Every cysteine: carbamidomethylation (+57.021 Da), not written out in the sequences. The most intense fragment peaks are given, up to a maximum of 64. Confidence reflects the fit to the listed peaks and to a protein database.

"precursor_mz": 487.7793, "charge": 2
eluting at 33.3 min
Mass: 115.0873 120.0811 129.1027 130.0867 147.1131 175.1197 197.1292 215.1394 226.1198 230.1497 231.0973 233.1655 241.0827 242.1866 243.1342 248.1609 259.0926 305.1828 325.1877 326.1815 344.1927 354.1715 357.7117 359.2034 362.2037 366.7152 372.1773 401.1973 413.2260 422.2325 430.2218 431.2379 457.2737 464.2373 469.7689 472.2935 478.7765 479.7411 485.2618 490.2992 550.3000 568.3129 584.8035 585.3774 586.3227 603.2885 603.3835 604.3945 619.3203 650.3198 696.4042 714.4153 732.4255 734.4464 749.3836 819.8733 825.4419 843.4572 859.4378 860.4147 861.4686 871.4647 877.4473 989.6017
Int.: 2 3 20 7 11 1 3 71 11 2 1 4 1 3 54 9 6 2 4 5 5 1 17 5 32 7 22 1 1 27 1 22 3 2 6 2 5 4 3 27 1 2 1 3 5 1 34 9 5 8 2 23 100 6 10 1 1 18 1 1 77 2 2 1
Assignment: IEELKGGTK
Confidence: almost certain, 99%
Backbone bonds with an ion: 8 of 8 | Species: Homo sapiens | Observed mass: 973.544 Da | Residues the ladder does not order: none
Fragment matches:
- y1-H2O, 129.10
- y1-NH3, 130.09
- y1, 147.11
- a2, 215.14
- y2-H2O, 230.15
- int EE-CO, 231.10
- int EE-H2O, 241.08
- int LK, 242.19
- b2, 243.13
- y2, 248.16
- int EE, 259.09
- y3, 305.18
- y4-H2O, 344.19
- y7-H2O^2+, 357.71
- y4, 362.20
- y7^2+, 366.72
- b3, 372.18
- y8-H2O^2+, 422.23
- y8^2+, 431.24
- y5-H2O, 472.29
- p-H2O^2+, 478.78
- b4, 485.26
- y5, 490.30
- y6-H2O, 585.38
- y6, 603.38
- y7-H2O, 714.42
- y7, 732.43
- y8-H2O, 843.46
- y8, 861.47

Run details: Species: Homo sapiens. How were the ions fragmented? By HCD.